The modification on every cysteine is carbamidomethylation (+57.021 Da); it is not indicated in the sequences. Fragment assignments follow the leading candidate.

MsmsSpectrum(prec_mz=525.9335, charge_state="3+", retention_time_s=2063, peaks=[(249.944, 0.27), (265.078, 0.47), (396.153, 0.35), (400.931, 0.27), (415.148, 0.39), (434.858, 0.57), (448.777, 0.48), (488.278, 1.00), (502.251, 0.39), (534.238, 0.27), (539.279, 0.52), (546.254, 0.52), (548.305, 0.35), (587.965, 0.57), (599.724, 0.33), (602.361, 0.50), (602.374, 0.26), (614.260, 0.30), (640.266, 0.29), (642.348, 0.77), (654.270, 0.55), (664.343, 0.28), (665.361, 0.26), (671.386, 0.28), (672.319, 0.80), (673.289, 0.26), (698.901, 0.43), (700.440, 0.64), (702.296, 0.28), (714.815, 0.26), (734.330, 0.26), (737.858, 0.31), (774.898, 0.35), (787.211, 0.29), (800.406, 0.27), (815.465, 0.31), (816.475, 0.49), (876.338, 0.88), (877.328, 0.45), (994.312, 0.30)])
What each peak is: 488.278 is y4, 876.338 is b8, 700.440 is y6, 815.465 is y7, 614.260 is b6-H2O
Top hit: MREGASEDVLNNLK
Chance of being right: 60%
Observed mass: 1574.779 Da

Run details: Organism: Candidatus Lokiarchaeum ossiferum. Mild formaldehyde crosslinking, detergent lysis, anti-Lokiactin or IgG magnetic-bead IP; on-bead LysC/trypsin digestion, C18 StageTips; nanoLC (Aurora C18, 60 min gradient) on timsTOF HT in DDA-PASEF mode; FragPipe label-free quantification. Recorded for this sample: material: formaldehyde-crosslinked cell lysate; treatment: anti-Lokiactin antibody pull-down; extract: immunoprecipitation, on-bead digest. Protease: trypsin. The peptides were measured on timsTOF HT.